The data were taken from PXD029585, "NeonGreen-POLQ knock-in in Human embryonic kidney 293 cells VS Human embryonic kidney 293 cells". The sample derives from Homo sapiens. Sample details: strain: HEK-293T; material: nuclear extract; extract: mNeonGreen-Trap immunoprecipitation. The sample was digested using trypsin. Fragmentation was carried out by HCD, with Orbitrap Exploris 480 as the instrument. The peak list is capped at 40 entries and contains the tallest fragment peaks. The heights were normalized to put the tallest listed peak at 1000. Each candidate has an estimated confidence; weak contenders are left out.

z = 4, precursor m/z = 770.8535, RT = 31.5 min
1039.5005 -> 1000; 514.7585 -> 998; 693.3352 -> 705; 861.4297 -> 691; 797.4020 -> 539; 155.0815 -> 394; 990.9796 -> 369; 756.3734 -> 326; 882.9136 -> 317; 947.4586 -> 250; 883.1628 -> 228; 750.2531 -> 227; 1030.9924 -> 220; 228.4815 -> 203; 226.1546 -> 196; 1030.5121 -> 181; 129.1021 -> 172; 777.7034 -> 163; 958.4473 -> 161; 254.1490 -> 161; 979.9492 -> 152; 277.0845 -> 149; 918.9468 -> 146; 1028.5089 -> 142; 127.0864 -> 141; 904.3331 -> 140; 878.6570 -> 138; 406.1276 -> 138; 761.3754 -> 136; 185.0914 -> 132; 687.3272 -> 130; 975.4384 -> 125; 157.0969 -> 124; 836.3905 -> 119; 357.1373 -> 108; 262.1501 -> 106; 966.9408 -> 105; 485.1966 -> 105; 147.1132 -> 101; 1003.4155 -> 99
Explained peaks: {"int(PG-CO)": 127.0864, "y1-H2O": 129.1021, "y1": 147.1132, "int(PG)": 155.0815, "int(GV)": 157.0969, "int(PS)": 185.0914, "int(PK)": 226.1546, "int(PGV)": 254.1490, "b2": 277.0845, "int(PSGN(+0.98))": 357.1373, "b3": 406.1276, "int(PSGN(+0.98)GA)": 485.1966, "y9++": 514.7585, "y21+++": 693.3352, "b7": 750.2531, "y24+++": 777.7034, "y15++": 797.4020, "y17++": 861.4297, "b9": 904.3331, "y18++": 918.9468, "y19++": 947.4586, "y20++": 990.9796, "b10": 1003.4155, "y9": 1028.5089, "y21-NH3++": 1030.9924, "y21++": 1039.5005}
Rank 1: M(+15.99)EEESGAPGVPSGN(+0.98)GAPGPKGEGERPAQNEK
Confidence: strong, 90%
Chemical formula: C125H198N38O51S
Theoretical neutral mass: 3079.3789 Da
Mass error: +1.9 ppm
Intensity explained: 76%
Bond coverage: 12 of 30
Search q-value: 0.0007
Protein: Heterogeneous nuclear ribonucleoprotein M (HNRNPM, P52272)
Residues: 18-48
Residues the ladder does not order: M1-E2, E4-A7, P8-G9, G15-A16, P17-E22, G23-E30